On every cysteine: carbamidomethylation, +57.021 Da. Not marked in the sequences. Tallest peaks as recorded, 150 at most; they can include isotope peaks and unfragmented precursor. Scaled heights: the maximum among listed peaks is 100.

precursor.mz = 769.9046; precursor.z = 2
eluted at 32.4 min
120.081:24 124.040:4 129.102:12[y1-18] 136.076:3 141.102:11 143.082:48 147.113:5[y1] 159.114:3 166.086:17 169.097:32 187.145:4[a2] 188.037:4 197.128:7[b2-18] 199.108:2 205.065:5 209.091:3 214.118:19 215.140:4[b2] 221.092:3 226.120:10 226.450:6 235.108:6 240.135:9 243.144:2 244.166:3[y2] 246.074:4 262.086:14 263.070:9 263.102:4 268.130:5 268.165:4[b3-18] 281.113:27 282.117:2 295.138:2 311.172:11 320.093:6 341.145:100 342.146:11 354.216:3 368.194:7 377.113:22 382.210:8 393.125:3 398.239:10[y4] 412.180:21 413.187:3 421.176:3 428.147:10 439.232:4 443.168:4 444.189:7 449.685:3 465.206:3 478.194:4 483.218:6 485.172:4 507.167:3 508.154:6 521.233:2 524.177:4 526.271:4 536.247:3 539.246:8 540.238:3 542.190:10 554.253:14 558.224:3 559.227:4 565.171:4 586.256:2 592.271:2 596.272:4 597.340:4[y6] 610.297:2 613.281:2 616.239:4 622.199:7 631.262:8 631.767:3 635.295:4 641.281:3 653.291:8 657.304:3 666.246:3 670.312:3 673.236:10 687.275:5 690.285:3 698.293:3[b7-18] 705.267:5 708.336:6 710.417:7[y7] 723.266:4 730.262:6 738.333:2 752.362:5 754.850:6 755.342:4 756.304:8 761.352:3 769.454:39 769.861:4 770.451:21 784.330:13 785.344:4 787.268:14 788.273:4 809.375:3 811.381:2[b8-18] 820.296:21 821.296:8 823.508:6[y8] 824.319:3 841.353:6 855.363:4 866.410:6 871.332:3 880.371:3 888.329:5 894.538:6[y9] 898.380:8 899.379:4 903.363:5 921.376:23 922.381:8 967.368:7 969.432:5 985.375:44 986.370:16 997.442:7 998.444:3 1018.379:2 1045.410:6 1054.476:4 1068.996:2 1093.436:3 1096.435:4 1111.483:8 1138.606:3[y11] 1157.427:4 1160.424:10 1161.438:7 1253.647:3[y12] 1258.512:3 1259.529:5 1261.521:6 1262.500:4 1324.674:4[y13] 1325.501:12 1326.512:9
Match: LTADDEALLAQPGPK
P(correct): 90%
Not ruled out: none found
Mods: none | Molecular formula: C67H111N17O24 | Mass error: -2.7 ppm | Explained intensity: 7% | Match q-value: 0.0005

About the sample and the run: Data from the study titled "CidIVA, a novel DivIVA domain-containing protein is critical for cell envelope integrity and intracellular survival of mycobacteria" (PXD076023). Recorded for this sample: organism: Mycobacterium smegmatis; material: cell lysate immunoprecipitate; treatment: anti-FLAG pull-down; time: 12 h growth. The digestion used trypsin. Mass spectrometer: orbitrap. Fragmentation method: HCD.